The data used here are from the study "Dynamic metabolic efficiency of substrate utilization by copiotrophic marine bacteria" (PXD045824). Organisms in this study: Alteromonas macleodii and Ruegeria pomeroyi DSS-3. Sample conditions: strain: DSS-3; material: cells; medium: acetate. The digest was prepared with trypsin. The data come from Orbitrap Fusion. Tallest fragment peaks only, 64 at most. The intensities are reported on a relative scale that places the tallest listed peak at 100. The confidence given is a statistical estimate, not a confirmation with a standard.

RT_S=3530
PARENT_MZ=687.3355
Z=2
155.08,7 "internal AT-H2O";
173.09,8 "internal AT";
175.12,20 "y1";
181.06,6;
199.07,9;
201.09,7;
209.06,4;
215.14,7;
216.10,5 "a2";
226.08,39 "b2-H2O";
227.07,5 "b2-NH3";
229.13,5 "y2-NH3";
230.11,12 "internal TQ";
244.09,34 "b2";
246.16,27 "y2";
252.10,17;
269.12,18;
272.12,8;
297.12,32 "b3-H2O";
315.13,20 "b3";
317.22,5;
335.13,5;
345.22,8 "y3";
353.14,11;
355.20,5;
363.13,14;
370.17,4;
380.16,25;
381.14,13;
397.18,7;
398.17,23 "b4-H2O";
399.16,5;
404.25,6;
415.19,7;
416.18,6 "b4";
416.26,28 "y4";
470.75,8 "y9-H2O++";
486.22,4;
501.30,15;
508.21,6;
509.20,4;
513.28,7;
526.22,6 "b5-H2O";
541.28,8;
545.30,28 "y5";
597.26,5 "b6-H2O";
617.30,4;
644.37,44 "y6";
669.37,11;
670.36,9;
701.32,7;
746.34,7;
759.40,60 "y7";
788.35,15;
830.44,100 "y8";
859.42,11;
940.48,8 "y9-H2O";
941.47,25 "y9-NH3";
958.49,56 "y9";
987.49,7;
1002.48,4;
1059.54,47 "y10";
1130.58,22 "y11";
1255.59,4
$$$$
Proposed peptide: ENATQADVEAVAR
Confidence in the match: very high, 99%
PTMs: none | Calculated mass: 1372.6583 Da | Mass error: -1.3 ppm | Share of listed intensity explained: 69% | Cleavages seen: 11 of 12 | Protein: ABC transporter, ATP-binding/permease protein (SPO2335, Q5LQZ7)
Another precursor seems to contribute: EAALQLEQENAR, charge 2, m/z 686.35; its peaks: 201.09 b2 | 272.12 b3 | 617.30 y5 | 746.34 y6 | 859.42 y7 | 987.49 y8